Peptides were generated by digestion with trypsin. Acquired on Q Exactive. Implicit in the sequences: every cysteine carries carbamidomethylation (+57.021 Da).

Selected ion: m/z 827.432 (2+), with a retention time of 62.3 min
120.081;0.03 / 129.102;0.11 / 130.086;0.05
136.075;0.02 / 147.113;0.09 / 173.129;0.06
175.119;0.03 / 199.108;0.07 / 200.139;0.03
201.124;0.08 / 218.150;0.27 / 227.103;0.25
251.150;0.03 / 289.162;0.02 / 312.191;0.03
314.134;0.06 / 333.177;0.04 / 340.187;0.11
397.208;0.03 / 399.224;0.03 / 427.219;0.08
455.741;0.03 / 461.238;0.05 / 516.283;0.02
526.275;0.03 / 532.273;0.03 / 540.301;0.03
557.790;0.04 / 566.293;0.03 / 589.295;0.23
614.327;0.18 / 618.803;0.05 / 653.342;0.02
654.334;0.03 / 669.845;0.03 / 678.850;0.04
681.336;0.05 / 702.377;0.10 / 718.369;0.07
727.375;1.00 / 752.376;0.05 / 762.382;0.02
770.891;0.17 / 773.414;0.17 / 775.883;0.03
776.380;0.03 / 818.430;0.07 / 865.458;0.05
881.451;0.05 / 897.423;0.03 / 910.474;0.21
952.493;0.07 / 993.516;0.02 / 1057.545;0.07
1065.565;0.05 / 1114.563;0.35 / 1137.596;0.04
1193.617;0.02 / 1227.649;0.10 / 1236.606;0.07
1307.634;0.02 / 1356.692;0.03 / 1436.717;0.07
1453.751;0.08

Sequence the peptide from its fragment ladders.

The precursor appears at m/z 827.432 with charge 2+; its neutral mass is 1652.849 Da.

y fragments, read from the C-terminus, starting with one water and one proton (19.018):
y1 147.113: +128.095 = K
y2 218.150: +71.037 = A
y3 333.177: +115.027 = D
y ion 461.238: +128.061 = a gap, perhaps Q, or A + G
y ion 532.273: +71.035 = A
y ion 589.295: +57.022 = G
y ion 702.377: +113.082 = L/I
y ion 773.414: +71.037 = A
y ion 910.474: +137.060 = H
y ion 1057.545: +147.071 = F
y ion 1114.563: +57.018 = G
y ion 1227.649: +113.086 = L/I
y ion 1356.692: +129.043 = E
y ion 1453.751: +97.059 = P
Last y ion to whole peptide (MH+): 200.11 = a gap, perhaps L/I + S, or T + V

b ions, from the N-terminus, starting at a proton (1.007):
b2 201.124: +200.117 = a gap, perhaps L/I + S, or T + V
b4 427.219: +226.095 = a gap, perhaps E + P
b5 540.301: +113.082 = L/I
b ion 881.451: +341.150 = a gap of unknown composition
b ion 952.493: +71.042 = A
b ion 1065.565: +113.072 = L/I
b ion 1436.717: +371.152 = a gap of unknown composition
Interval from the last b ion to the full peptide (MH+ less H2O): 199.13 = a gap, perhaps A + K

Sequence with mass gaps: {200.117}PELGFHALGA{128.061}DAK. L stands for leucine or isoleucine, which have the same mass.

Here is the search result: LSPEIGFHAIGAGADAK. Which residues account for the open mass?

200.117: LS, 200.116 by calculation
128.061: GA, 128.059 by calculation
Its calculated mass is 1652.852 Da, and the precursor gives 1652.849.

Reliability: near certain
What each peak is: 120.08 (imm F) | 129.10 (y1-H2O) | 130.09 (y1-NH3) | 147.11 (y1) | 173.13 (a2) | 199.11 (int(PE-CO)) | 200.14 (y2-H2O) | 201.12 (b2) | 218.15 (y2) | 227.10 (int(PE)) | 314.13 (int(SPE)) | 333.18 (y3) | 340.19 (int(PEI)) | 397.21 (int(PEIG)) | 399.22 (a4) | 427.22 (b4) | 455.74 (y10^2+) | 461.24 (y5) | 532.27 (y6) | 540.30 (b5) | 557.79 (y12^2+) | 589.30 (y7) | 614.33 (y13^2+) | 669.85 (y14-H2O^2+) | 678.85 (y14^2+) | 681.34 (int(PEIGFH)) | 702.38 (y8) | 718.37 (y15-H2O^2+) | 727.38 (y15^2+) | 762.38 (y16-NH3^2+) | 770.89 (y16^2+) | 773.41 (y9) | 818.43 (prec-H2O^2+) | 881.45 (b8) | 910.47 (y10) | 952.49 (b9) | 1057.55 (y11) | 1065.57 (b10) | 1114.56 (y12) | 1227.65 (y13) | 1356.69 (y14) | 1436.72 (b15) | 1453.75 (y15)